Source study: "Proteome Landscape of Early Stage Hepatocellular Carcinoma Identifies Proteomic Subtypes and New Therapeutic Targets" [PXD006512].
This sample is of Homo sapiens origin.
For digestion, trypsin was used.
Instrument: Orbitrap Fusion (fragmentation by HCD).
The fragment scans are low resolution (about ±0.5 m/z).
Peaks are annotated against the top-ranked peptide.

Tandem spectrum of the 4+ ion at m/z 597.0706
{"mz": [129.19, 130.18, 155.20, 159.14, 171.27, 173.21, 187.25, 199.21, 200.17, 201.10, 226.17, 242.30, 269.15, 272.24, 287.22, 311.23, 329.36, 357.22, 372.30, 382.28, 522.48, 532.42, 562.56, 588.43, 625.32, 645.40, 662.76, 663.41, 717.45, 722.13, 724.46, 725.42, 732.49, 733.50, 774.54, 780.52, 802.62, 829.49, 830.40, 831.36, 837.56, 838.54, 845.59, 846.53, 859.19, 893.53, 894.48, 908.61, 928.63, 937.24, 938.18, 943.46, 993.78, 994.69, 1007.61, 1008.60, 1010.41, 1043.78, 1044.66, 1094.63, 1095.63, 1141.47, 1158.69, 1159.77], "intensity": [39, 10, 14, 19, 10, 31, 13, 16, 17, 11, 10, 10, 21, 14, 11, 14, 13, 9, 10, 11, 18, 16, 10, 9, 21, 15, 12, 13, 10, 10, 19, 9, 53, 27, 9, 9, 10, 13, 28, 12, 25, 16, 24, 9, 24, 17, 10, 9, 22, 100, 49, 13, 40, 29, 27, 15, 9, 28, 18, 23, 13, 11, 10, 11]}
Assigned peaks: 532.42 = y4; 645.40 = y5; 732.49 = y6; 845.59 = y7; 1043.78 = y9; 522.48 = y9++; 1158.69 = y10; 722.13 = y12++; 859.19 = y14++; 908.61 = y15++; 937.24 = y16++; 993.78 = y17++; 200.17 = b3; 287.22 = b4; 943.46 = b10; 269.15 = b4-H2O; 382.28 = b5-H2O; 372.30 = a5; 129.19 = b2 or y1-H2O; 928.63 = y8-H2O or y16-NH3++; 733.50 = y6 isotope; 846.53 = y7 isotope; 1044.66 = y9 isotope
Assignment: AGASIIGVNC(cam)HFDPTISLK(cam)TVK, 60%; else AGASIIGVNC(cam)HFDPTISLKTVK(cam), 10%
Too few site-determining ions to place the modification firmly.
Measured neutral mass: 2384.253 Da